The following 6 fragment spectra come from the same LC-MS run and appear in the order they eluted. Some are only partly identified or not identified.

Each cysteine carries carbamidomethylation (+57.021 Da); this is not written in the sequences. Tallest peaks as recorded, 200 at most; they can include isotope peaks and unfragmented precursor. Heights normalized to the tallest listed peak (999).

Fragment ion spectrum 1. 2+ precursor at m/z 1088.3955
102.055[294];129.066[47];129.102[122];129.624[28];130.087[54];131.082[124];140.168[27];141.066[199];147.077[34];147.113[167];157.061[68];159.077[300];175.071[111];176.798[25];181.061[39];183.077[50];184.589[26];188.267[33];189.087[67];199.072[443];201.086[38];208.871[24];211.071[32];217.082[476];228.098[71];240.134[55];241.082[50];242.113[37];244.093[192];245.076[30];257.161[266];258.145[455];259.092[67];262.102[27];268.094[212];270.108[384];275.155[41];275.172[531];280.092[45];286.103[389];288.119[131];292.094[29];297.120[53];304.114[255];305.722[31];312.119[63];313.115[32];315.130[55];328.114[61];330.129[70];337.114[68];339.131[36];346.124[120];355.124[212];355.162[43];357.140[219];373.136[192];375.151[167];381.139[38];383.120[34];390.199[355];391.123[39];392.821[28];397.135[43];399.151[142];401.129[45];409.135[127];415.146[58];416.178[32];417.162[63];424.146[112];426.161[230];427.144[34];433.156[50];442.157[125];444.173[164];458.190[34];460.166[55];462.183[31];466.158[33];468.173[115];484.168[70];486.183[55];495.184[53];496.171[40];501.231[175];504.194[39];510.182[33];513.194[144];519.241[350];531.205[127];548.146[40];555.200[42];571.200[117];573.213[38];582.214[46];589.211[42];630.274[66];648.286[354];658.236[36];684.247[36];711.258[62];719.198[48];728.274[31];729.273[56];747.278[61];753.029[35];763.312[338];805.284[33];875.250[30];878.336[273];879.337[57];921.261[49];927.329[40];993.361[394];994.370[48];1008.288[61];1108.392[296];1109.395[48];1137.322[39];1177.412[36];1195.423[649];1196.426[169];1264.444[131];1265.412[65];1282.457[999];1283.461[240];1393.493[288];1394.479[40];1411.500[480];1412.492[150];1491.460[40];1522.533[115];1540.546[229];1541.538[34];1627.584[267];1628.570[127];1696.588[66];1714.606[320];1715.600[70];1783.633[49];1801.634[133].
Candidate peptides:
- ASESSSSEESSDDDDEEDQK: 99%
Calculated monoisotopic mass: 2174.7731 Da | Precursor error: +1.5 ppm | Source protein: Nucleolar and coiled-body phosphoprotein 1 (NOLC1, Q14978) | Protein positions: 123-142 | Species: Homo sapiens | Measured neutral mass: 2174.776 Da
Matched peaks: y11 = 1282.457, y10 = 1195.423, y2 = 275.172, y12 = 1411.500, int SE = 217.082, y2-NH3 = 258.145, int SE-H2O = 199.072, y8 = 993.361, int SES-H2O = 286.103, b3-H2O = 270.108, y3 = 390.199, y5 = 648.286, y4 = 519.241, y6 = 763.312, y15 = 1714.606, b2 = 159.077, y9 = 1108.392, imm. E = 102.055, y12-H2O = 1393.493, y7 = 878.336, y14 = 1627.584, y2-H2O = 257.161, int SES = 304.114, y11 M+1 = 1283.461, y13 = 1540.546, b4-H2O = 357.140, int EDQ-H2O = 355.124, b2-H2O = 141.066, int DQ = 244.093, int EDQ = 373.136, y4-H2O = 501.231, y10 M+1 = 1196.426, b4 = 375.151, y1 = 147.113, b5-H2O = 444.173, y12 M+1 = 1412.492, y16 = 1801.634, y11-H2O = 1264.444, b3 = 288.119, b6-H2O = 531.205, a2 = 131.082, y1-H2O = 129.102, int SEE = 346.124, y13-H2O = 1522.533, int SS = 175.071, y15 M+1 = 1715.600, int SS-H2O = 157.061, int SE-CO = 189.087, int EE = 259.092, y5-H2O = 630.274, y15-H2O = 1696.588, int SEE-H2O = 328.114, b8-H2O = 747.278, y7 M+1 = 879.337, y1-NH3 = 130.087, int EE-H2O = 241.082, int SSEE = 433.156, y16-H2O = 1783.633, y9 M+1 = 1109.395, y8 M+1 = 994.370, y10-H2O^2 = 589.211, y12-NH3 = 1394.479, y10-H2O = 1177.412, int SS-CO = 147.077, y13 M+1 = 1541.538, y14-H2O^2 = 805.284, b5 = 462.183, int DE = 245.076, int SSS = 262.102

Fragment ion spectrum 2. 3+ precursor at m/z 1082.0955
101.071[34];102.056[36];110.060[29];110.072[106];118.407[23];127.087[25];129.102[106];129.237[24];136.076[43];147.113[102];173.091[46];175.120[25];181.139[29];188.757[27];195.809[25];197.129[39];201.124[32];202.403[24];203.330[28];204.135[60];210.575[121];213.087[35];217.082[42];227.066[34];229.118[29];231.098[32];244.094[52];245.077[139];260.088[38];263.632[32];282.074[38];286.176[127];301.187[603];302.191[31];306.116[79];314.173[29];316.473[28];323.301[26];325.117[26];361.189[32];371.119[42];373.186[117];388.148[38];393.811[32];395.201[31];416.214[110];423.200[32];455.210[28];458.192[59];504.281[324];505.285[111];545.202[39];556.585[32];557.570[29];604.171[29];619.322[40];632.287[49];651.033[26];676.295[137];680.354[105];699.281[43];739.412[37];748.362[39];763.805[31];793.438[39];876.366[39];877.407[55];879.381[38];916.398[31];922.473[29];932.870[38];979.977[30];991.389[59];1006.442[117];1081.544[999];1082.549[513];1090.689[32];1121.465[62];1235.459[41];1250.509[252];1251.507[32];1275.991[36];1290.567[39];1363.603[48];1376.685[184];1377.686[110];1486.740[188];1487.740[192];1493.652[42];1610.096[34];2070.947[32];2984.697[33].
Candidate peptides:
- DLGHPVEEEDELESGDQEDEDDESEDPGK with an M+1 precursor: 90%
Calculated monoisotopic mass: 3242.2655 Da | Source protein: General vesicular transport factor p115 (USO1, O60763) | Protein positions: 929-957 | Species: Homo sapiens | Measured neutral mass: 3243.265 Da (M+1 peak)
Matched peaks: y3 = 301.187, b11 = 1250.509, b9 = 1006.442, y4 = 416.214, imm. H = 110.072, y1-H2O = 129.102, y1 = 147.113, b10 = 1121.465, y2 = 204.135, y9 = 991.389, b8 = 877.407, y6 = 632.287, b12 = 1363.603, int PVEEED = 699.281, y11 = 1235.459, b6 = 619.322, b7 = 748.362, y8 = 876.366, int SGDQ = 388.148, int SGD = 260.088, imm. E = 102.056, imm. Q = 101.071, a2 = 201.124, b4 = 423.200, b11 M+1 = 1251.507, y3 M+1 = 302.191, a4 = 395.201, b2 = 229.118, int PVEE = 455.210

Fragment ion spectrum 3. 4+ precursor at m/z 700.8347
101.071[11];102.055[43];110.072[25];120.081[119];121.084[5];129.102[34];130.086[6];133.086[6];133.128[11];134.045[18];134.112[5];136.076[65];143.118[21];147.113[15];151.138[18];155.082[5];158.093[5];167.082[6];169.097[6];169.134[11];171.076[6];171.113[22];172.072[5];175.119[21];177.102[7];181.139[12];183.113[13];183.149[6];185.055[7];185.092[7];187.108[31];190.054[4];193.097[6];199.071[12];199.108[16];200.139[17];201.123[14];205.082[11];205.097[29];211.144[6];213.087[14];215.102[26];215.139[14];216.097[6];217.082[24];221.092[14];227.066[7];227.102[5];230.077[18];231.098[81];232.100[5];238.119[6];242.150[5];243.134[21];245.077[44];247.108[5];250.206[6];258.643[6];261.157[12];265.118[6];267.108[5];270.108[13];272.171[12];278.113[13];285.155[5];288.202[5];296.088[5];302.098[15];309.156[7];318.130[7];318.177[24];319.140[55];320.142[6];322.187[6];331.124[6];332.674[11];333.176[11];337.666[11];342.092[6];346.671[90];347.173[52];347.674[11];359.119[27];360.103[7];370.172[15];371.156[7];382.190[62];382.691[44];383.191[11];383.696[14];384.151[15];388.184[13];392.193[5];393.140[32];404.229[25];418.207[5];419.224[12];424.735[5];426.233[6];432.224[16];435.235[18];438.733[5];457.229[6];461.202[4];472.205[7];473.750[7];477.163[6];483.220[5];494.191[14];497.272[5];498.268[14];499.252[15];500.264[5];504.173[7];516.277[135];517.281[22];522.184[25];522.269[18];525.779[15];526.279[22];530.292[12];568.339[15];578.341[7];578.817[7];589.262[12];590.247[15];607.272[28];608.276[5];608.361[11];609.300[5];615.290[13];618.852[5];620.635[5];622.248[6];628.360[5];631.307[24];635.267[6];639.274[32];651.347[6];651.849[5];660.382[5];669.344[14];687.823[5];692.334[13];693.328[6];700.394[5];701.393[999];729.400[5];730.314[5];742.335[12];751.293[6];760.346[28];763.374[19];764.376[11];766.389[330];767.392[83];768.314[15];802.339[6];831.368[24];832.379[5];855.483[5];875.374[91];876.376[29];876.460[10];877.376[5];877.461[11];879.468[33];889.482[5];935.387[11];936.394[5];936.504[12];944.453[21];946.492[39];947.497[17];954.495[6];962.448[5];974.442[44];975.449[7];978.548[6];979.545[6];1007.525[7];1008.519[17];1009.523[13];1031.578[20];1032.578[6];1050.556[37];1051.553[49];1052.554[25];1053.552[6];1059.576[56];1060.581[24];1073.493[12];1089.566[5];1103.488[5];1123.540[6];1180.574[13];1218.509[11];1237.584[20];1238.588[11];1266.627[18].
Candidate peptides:
- FGNICVVRLPPNTNDEVDEDPTGNK: 99%
Calculated monoisotopic mass: 2799.3134 Da | Precursor error: -1.3 ppm | Source protein: Splicing factor 3B subunit 3 (SF3B3, Q15393) | Protein positions: 1050-1074 | Species: Homo sapiens | Measured neutral mass: 2799.310 Da
Matched peaks: y5 = 516.277, imm. F = 120.081, y8 = 875.374, b9 = 1059.576, b3 = 319.140, y9 = 974.442, imm. E = 102.055, b8 = 946.492, y1-H2O = 129.102, int PPNTND = 639.274, b2 = 205.097, y8 M+1 = 876.376, y7 = 760.346, int NDE = 359.119, a4 = 404.229, b9 M+1 = 1060.581, y3 = 318.177, y6 = 631.307, y5 M+1 = 517.281, a9 = 1031.578, b8 M+1 = 947.497, b4 = 432.224, y5-NH3 = 499.252, y1 = 147.113, int PTGN = 370.172, y5-H2O = 498.268, y2 = 261.157, y4 = 419.224, y7-H2O = 742.335, b9^2 = 530.292, y11 = 1218.509, b10^2 = 578.817, int DED = 360.103, int PPN = 309.156, y9 M+1 = 975.449, int DPTG = 371.156, a2 = 177.102, b8^2 = 473.750, y5^2 = 258.643, int DED-H2O = 342.092, b3 M+1 = 320.142, int TND = 331.124, a9 M+1 = 1032.578, y1-NH3 = 130.086, int GNI = 285.155, y10 = 1103.488, imm. F M+1 = 121.084, y8 M+2 = 877.376

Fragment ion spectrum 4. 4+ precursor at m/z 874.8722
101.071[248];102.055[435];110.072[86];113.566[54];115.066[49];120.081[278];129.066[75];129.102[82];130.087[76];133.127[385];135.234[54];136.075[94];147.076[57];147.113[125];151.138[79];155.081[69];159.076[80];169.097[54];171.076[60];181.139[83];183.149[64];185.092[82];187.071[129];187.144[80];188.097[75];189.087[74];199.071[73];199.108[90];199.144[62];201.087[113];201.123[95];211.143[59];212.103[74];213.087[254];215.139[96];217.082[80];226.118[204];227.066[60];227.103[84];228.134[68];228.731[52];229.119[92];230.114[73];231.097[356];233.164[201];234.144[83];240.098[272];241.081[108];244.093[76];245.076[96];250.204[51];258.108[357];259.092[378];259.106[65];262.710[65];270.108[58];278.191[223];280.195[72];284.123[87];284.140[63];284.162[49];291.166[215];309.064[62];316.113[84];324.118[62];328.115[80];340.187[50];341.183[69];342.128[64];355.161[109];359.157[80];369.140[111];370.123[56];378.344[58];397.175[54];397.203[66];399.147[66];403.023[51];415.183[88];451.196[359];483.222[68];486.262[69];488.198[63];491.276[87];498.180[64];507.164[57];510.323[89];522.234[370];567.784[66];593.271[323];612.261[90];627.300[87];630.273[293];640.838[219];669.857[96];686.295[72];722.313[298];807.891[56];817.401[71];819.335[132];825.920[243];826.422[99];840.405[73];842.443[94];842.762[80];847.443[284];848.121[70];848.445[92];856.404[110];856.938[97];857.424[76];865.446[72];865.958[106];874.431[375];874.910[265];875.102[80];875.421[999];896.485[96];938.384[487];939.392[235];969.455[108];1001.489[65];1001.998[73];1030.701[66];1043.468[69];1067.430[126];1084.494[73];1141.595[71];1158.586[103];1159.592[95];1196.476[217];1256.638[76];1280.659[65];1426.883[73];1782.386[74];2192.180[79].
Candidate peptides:
- AATEQEPLEGTEQTLDAEEEQEESEEAACGSK with an M+1 precursor: 80%
- AATEQEPLEGTEQ(+0.98)TLDAEEEQEESEEAACGSK: 5%
Source protein: Activator of basal transcription 1 (ABT1, Q9ULW3) | Protein positions: 9-40 | Species: Homo sapiens | Measured neutral mass: 3495.460 Da (M+1 peak)
Matched peaks, assuming the first: y9 = 938.384, imm. E = 102.055, y5 = 522.234, y4 = 451.196, y6 = 593.271, y7 = 722.313, b6 = 630.273, imm. Q = 101.071, y9 M+1 = 939.392, y11 = 1196.476, y3 = 291.166, b3-H2O = 226.118, y10 = 1067.430, y1 = 147.113, b4-H2O = 355.161, b9 = 969.455, b6-H2O = 612.261, int PLEGTE = 627.300, int DAE = 316.113, y2 = 234.144, y1-H2O = 129.102, int TEQ = 359.157, y1-NH3 = 130.087, b8 = 840.405, b5-H2O = 483.222, int TEQE = 488.198, int EPL = 340.187

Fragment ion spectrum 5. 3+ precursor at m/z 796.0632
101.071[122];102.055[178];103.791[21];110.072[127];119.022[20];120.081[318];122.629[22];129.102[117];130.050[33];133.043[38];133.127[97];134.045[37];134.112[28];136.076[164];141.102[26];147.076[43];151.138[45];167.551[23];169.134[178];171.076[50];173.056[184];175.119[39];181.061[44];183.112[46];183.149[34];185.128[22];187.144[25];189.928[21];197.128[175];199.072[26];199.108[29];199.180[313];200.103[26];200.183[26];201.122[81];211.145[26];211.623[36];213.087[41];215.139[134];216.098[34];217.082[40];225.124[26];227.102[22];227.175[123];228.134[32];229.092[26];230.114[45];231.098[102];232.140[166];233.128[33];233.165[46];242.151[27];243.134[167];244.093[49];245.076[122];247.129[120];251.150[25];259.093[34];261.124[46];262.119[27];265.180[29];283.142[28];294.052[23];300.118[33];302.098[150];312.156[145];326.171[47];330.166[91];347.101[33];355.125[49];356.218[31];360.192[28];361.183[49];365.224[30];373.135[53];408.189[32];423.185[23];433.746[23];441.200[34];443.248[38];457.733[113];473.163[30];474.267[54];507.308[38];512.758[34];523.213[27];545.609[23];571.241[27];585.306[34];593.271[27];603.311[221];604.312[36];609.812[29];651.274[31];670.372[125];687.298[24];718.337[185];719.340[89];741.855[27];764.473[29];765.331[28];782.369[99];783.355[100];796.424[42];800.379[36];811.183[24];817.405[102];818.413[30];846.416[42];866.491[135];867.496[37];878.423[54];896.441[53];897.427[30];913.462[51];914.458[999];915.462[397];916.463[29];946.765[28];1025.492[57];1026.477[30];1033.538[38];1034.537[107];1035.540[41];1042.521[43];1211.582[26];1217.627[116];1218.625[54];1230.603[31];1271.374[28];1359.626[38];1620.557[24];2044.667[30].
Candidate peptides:
- LIENNDTILESTQPVDELEGR with an M+1 precursor: 90%
Calculated monoisotopic mass: 2384.1707 Da | Source protein: Serine protease FAM111A (FAM111A, Q96PZ2) | Protein positions: 242-262 | Species: Homo sapiens | Measured neutral mass: 2385.168 Da (M+1 peak)
Matched peaks: y8 = 914.458, y8 M+1 = 915.462, a2 = 199.180, y5 = 603.311, y6 = 718.337, imm. E = 102.055, y2 = 232.140, int PVD = 312.156, b2 = 227.175, imm. Q = 101.071, y8^2 = 457.733, y7 = 817.405, b7-NH3 = 783.355, b7-H2O = 782.369, int DTI = 330.166, y6 M+1 = 719.340, y9-NH3 = 1025.492, y4 = 474.267, b8-NH3 = 896.441, b8 = 913.462, y3 = 361.183, y9 = 1042.521, y1 = 175.119, int DTIL = 443.248, b7 = 800.379, y5 M+1 = 604.312, int PVDE = 441.200, y9-H2O^2 = 512.758, y11 = 1230.603, b3 = 356.218, y8-NH3 = 897.427, y7 M+1 = 818.413, int ENND = 473.163, y8 M+2 = 916.463, a2 M+1 = 200.183

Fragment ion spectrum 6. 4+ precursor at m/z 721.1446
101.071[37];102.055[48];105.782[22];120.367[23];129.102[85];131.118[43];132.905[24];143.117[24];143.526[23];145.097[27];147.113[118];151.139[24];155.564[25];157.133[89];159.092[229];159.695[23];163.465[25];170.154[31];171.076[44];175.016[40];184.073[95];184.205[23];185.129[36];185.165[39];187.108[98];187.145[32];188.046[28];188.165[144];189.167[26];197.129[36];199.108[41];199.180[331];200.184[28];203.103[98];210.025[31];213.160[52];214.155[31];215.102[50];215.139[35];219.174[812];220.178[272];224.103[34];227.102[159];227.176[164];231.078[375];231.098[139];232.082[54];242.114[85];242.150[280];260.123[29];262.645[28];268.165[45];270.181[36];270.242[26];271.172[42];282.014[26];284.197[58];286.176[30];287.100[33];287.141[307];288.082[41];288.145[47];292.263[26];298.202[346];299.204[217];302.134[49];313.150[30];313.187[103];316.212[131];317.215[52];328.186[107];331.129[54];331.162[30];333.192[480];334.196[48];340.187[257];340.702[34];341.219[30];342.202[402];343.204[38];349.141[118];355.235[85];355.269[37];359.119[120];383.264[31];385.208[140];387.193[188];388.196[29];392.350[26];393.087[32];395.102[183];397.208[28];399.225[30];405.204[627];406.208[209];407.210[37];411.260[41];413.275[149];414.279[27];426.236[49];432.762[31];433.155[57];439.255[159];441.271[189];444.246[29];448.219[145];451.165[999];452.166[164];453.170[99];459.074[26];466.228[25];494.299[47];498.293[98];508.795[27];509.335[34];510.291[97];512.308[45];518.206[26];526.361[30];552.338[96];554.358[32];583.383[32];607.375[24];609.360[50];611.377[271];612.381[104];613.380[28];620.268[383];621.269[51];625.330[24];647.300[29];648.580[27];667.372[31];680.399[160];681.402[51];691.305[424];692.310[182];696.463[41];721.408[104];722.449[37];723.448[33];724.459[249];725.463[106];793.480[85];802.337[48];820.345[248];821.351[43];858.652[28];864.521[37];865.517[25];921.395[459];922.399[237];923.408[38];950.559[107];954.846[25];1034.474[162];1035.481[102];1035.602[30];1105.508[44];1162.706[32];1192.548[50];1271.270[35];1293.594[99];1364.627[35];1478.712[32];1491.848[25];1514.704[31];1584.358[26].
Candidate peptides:
- LLDVIGLPELVIQLATSAITEAGDDWK with an M+1 precursor: 85%
- LLDVIGLPELVIQ(+0.98)LATSAITEAGDDWK: 5%
Calculated monoisotopic mass: 2879.5532 Da | Source protein: Nuclear pore complex protein Nup160 (NUP160, Q12769) | Protein positions: 969-995 | Species: Homo sapiens | Measured neutral mass: 2880.549 Da (M+1 peak)
Matched peaks, assuming the first: y2 = 333.192, y8 = 921.395, y6 = 691.305, b3 = 342.202, y5 = 620.268, a2 = 199.180, b6 = 611.377, int LPE = 340.187, b7 = 724.459, y7 = 820.345, y8 M+1 = 922.399, imm. W = 159.092, b4 = 441.271, y6 M+1 = 692.310, b2 = 227.176, y9 = 1034.474, int PELVIQ = 680.399, int PELV = 439.255, a4 = 413.275, y3 = 448.219, int DVIG = 385.208, int AGDD = 359.119, y1 = 147.113, b9 = 950.559, int LDV = 328.186, b7 M+1 = 725.463, b6 M+1 = 612.381, int QLA = 313.187, y9 M+1 = 1035.481, y12 = 1293.594, int PELVI = 552.338, int ATS-H2O = 242.114, y1-H2O = 129.102, int IQL = 355.235, int IGL = 284.197, y5 M+1 = 621.269, int PELVIQ M+1 = 681.402, y11 = 1192.548, int TEA = 302.134, y7-H2O = 802.337, y2 M+1 = 334.196, imm. E = 102.055, int GLP = 268.165, y10 = 1105.508, y7 M+1 = 821.351, a7 = 696.463, int GDD = 288.082, b3 M+1 = 343.204, y8 M+2 = 923.408, imm. Q = 101.071, int VIG = 270.181, y13 = 1364.627, a6 = 583.383, b5 = 554.358, b11 = 1162.706, int VIGL = 383.264, a5 = 526.361, int ATSA = 331.162, int VIQ = 341.219, int LAT = 286.176, int ATS = 260.123, y12^2 = 647.300, b6 M+2 = 613.380, a2 M+1 = 200.184, int GLPE = 397.208, a4 M+1 = 414.279

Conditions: The sample material stems from Homo sapiens. The study maps site-specific nuclear protein phosphorylation in resting T lymphocytes and in T lymphocytes stimulated with IL-2 for five minutes. SILAC labelling mixes both states in every run, and phosphopeptides were enriched with TiO2. The experiment was done in three biological replicates, each fractionated into several runs. Digestion: trypsin. Acquired with HCD fragmentation.